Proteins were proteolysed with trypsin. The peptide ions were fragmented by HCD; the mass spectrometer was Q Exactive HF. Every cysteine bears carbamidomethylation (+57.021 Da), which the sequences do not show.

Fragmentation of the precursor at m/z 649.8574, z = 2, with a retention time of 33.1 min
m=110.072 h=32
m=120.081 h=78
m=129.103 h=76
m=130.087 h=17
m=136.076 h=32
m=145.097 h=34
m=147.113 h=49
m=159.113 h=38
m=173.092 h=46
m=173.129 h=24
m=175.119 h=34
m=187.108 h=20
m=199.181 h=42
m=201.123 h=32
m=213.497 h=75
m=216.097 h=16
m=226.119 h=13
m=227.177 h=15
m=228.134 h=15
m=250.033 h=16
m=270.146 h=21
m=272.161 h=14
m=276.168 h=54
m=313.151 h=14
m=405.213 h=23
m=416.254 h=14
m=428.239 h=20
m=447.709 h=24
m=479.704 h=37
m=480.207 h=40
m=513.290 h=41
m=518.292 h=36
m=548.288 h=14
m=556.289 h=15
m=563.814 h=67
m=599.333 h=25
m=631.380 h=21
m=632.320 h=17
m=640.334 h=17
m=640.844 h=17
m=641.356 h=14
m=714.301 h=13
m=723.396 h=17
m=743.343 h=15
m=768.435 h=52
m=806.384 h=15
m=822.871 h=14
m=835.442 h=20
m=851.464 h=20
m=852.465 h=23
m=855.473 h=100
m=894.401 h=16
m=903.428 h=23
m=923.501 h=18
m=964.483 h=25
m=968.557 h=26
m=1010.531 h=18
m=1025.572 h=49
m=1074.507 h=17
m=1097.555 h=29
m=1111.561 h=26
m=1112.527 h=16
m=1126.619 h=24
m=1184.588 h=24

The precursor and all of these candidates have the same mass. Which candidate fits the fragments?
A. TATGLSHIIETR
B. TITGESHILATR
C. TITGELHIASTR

A, that is, TATGLSHIIETR.

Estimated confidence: 0.99
Annotation: 110.07 (immonium H); 145.10 (a2); 173.09 (b2); 175.12 (y1); 272.16 (internal TGL); 276.17 (y2); 313.15 (b4-H2O); 405.21 (y3); 428.24 (y7++); 513.29 (y9++); 518.29 (y4); 563.81 (y10++); 599.33 (y11++); 631.38 (y5); 640.84 (precursor-H2O++); 641.36 (precursor-NH3++); 768.44 (y6); 855.47 (y7); 968.56 (y8); 1025.57 (y9); 1126.62 (y10)